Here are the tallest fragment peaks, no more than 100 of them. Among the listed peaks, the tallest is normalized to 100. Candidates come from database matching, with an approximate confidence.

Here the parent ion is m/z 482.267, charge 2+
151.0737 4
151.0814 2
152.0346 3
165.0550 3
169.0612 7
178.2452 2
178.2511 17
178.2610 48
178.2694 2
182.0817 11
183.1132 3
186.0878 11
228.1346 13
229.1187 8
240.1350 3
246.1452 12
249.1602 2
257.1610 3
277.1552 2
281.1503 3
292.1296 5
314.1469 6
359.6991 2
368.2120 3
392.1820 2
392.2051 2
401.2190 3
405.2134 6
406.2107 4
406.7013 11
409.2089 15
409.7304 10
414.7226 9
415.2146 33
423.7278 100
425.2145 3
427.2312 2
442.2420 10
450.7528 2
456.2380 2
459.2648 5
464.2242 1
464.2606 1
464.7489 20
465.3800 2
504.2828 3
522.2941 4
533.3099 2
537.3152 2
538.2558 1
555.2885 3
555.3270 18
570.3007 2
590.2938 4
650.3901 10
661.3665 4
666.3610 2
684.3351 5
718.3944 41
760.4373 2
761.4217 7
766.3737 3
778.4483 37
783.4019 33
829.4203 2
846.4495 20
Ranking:
1. GQQKLYQV 99%
Intensity explained: 64% | Bond coverage: 6 of 7 | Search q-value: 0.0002 | Taxon: Homo sapiens | Neutral mass: 962.519 Da
Ions assigned: {"b2-17": 169.0612, "b2": 186.0878, "y2-18": 228.1346, "y2-17": 229.1187, "y2": 246.1452, "int(LY-28)": 249.1602, "int(QK)": 257.1610, "int(LY)": 277.1552, "int(YQ)": 292.1296, "b3": 314.1469, "b6^2": 359.6991, "y3-17": 392.1820, "int(LYQ)": 405.2134, "y3": 409.2089, "b7-18^2": 414.7226, "b7-17^2": 415.2146, "b7^2": 423.7278, "b4-17": 425.2145, "b4": 442.2420, "y4-18": 504.2828, "y4": 522.2941, "int(QKLY)": 533.3099, "b5-18": 537.3152, "b5": 555.3270, "y5": 650.3901, "b6": 718.3944, "y6-17": 761.4217, "y6": 778.4483, "b7-17": 829.4203, "b7": 846.4495}

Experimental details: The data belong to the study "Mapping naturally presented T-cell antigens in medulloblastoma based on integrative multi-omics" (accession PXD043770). Sample: Homo sapiens. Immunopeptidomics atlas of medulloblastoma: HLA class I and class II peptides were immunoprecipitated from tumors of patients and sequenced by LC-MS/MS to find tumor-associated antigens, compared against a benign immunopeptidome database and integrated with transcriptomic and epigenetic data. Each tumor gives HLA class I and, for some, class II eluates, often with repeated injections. Sample conditions: material: brain tumor tissue; clinical group: medulloblastoma; extract: HLA class I immunoprecipitation (W6/32). Undigested sample; no protease applied. MS2 spectra: CID, acquired on Orbitrap Fusion Lumos.